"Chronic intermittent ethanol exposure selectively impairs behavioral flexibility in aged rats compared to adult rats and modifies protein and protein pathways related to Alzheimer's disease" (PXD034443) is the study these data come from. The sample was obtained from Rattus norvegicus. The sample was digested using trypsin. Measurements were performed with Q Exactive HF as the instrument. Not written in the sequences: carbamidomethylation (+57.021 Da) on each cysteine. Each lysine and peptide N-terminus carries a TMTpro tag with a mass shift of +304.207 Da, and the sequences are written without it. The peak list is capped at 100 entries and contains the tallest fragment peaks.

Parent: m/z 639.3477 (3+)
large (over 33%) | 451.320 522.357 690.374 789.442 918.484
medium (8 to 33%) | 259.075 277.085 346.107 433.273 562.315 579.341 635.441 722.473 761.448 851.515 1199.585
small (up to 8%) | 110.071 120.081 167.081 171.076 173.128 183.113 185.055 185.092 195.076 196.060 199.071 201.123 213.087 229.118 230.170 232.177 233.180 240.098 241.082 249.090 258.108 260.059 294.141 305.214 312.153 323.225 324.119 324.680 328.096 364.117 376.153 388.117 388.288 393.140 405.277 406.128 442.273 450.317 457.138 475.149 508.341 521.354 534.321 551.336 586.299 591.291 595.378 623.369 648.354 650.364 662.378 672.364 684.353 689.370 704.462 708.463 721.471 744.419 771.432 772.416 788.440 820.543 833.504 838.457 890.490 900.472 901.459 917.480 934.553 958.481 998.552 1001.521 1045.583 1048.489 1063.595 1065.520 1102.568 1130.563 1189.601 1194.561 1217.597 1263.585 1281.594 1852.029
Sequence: QEQVEM[Oxidation]ESLAK (99%)
Modifications: oxidation on M6
Matched intensity: 82%
Protein: MICOS complex subunit MIC60 (Immt, A0A8I6A9C1)
Protein positions: 196-206
Organism: Rattus norvegicus
Precursor neutral mass: 1915.021 Da
Residues the ladder does not order: none
Interpreted peaks: 173.128: internal SL-CO, 183.113: internal SL-H2O, 201.123: internal SL, 229.118: internal VE, 240.098: internal EQ-H2O, 249.090: internal EM[Oxidation]-CO, 258.108: internal EQ, 259.075: internal EM[Oxidation]-H2O, 277.085: internal EM[Oxidation], 305.214: intact tag, 346.107: internal M[Oxidation]ES-H2O, 364.117: internal M[Oxidation]ES, 376.153: internal VEM[Oxidation], 388.117: internal EM[Oxidation]E-H2O, 405.277: a1+, 406.128: internal EM[Oxidation]E, 433.273: b1+, 451.320: y1+, 522.357: y2+, 534.321: a2+, 562.315: b2+, 635.441: y3+, 662.378: a3+, 672.364: b3-H2O+, 690.374: b3+, 704.462: y4-H2O+, 722.473: y4+, 761.448: a4+, 771.432: b4-H2O+, 772.416: b4-NH3+, 789.442: b4+, 833.504: y5-H2O+, 851.515: y5+, 890.490: a5+, 900.472: b5-H2O+, 901.459: b5-NH3+, 918.484: b5+, 934.553: y6-CH4SO+, 998.552: y6+, 1001.521: b6-CH4SO+, 1048.489: b6-NH3+, 1063.595: y7-CH4SO+, 1065.520: b6+, 1130.563: b7-CH4SO+, 1194.561: b7+, 1217.597: b8-CH4SO+, 1263.585: b8-H2O+, 1281.594: b8+